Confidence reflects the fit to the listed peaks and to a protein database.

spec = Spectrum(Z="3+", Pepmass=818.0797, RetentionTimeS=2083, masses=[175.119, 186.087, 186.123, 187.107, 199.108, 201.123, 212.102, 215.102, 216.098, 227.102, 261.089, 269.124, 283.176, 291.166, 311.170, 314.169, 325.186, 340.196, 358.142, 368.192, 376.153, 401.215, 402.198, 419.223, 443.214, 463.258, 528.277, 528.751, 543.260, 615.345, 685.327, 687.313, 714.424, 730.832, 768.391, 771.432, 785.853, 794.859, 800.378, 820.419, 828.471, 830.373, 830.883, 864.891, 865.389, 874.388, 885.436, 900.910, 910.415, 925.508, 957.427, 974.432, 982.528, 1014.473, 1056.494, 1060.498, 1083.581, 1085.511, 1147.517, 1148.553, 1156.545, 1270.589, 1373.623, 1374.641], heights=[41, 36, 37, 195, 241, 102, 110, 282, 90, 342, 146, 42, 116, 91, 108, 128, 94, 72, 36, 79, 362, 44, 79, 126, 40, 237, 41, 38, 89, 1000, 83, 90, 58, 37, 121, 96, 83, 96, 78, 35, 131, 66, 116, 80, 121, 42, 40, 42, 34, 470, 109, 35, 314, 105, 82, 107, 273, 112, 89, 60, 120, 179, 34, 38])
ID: DVVEGEKGAEAANVTGPGGVPVQGSK
Est. probability: 0.99
Modified residues: none
Formula: C103H170N30O39
Error: -2.8 ppm
Matched intensity: 58%
Bond coverage: 16 of 25
Source protein: Y-box-binding protein 1 (YBX1, P67809)
Protein positions: 112-137
Taxon: Homo sapiens
Observed mass: 2451.217 Da
Ion assignments:
y3	291.166
y4	419.223
y6	615.345
y7	714.424
y8	771.432
y10	925.508
y10^2	463.258
y11	982.528
y12	1083.581
b2	215.102
b3	314.169
b4	443.214
b9	885.436
b10	1014.473
b11	1085.511
b11^2	543.260
b12	1156.545
b13	1270.589
b14^2	685.327
y4-H2O	401.215
y4-NH3	402.198
a2	187.107
internal-AN	186.087
internal-KG	186.123
internal-VT	201.123
internal-GPG	212.102
internal-GPGG	269.124
internal-PGGV	311.170
internal-PVQ	325.186

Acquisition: The sample was prepared from Homo sapiens. Experimental condition: clinical group: rheumatoid arthritis; material: CD4+ T cells; treatment: tocilizumab; time: 4 months; method: LC-MS/MS Q Exactive. Fragmentation | HCD.